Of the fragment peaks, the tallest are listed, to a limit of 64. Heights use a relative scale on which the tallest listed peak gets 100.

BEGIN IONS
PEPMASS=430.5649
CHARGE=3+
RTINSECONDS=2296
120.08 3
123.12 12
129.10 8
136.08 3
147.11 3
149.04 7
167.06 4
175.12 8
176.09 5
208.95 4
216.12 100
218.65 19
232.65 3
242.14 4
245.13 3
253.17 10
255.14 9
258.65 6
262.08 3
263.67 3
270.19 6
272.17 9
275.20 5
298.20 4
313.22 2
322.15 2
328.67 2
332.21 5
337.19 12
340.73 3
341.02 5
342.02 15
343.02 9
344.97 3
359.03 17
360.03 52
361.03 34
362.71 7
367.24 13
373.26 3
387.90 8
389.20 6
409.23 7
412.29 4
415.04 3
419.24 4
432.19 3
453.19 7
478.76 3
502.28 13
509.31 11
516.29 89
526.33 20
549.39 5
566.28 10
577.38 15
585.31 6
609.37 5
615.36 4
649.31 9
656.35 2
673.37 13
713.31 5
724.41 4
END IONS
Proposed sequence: LRPPIM[+15.9949]IMM[+15.9949]R
Estimated confidence: 0.75
Not ruled out: LRPPIM[+15.9949]IM[+15.9949]MR, 0.10
Positional isomers that this scan does not fully resolve.
Protein's organism: Homo sapiens | Observed mass: 1288.673 Da
Fragment ions, taking the likeliest candidate: 577.38 = b5 | 502.28 = y4-CH4SO | 367.24 = b3 | 566.28 = y4 | 253.17 = b2-NH3 | 649.31 = y5-CH4SO | 175.12 = y1 | 453.19 = y3 | 362.71 = b6²⁺ | 409.23 = precursor-CH4SO³⁺ | 389.20 = y3-CH4SO | 270.19 = b2 | 549.39 = a5 | 713.31 = y5 | 724.41 = b6 | 232.65 = b4²⁺ | 322.15 = y2

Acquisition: Sampled organism(s): Homo sapiens. The enzyme used for digestion was trypsin. Acquisition details: instrument Orbitrap Fusion Lumos, fragmentation HCD.